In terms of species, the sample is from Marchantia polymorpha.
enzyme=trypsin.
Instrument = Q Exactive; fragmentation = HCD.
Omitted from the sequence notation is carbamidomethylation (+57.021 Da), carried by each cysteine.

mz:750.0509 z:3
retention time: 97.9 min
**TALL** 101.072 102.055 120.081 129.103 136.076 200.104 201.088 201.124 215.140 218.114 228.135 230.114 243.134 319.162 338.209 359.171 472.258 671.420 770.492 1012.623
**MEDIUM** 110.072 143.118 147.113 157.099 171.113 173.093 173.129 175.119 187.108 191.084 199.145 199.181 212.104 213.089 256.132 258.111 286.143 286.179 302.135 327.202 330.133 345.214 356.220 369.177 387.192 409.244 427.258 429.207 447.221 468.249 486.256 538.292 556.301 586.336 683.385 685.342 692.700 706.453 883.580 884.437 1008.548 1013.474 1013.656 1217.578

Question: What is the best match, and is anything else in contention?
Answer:
1) ELLAEEAQEFGLSSVVVQTQA	99%

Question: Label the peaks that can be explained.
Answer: 101.072 (imm. Q), 102.055 (a1), 120.081 (imm. F), 200.104 (y2-H2O), 201.088 (y2-NH3), 215.140 (a2), 218.114 (y2), 243.134 (b2), 286.179 (int(SVV)), 302.135 (y3-NH3), 319.162 (y3), 327.202 (int(VVQ)), 330.133 (int(AEE)), 338.209 (b3-H2O), 356.220 (b3), 409.244 (b4-H2O), 427.258 (b4), 429.207 (y4-H2O), 447.221 (y4), 538.292 (b5-H2O), 556.301 (b5), 685.342 (b6), 884.437 (b8), 1013.474 (b9), 1217.578 (b11)

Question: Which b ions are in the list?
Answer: b2, b3, b4, b5, b6, b8, b9 and b11.

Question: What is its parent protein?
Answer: Anamorsin homolog (Mp_5g14280, A0AAF6BI97), residues 100 to 120.

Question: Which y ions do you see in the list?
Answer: y2, y3 and y4.

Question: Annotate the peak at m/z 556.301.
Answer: The peak at m/z 556.301 is b5: the first 5 residues (ELLAE), charge 1+.